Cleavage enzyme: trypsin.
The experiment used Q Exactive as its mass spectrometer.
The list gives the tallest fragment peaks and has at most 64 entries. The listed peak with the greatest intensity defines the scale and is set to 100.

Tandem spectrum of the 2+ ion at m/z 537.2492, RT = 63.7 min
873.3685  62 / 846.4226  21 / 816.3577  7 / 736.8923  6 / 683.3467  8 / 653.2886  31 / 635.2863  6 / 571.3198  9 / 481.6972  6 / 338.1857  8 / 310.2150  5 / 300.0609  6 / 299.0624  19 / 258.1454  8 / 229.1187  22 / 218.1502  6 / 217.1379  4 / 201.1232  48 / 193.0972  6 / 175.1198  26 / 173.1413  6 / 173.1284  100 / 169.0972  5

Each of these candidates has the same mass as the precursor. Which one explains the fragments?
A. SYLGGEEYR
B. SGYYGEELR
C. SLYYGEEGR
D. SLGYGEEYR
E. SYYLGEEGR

D

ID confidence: 99%
Labelled peaks: 173.1284 [a2], 175.1198 [y1], 201.1232 [b2], 258.1454 [b3], 338.1857 [y2], 635.2863 [y5-H2O], 653.2886 [y5], 816.3577 [y6], 873.3685 [y7]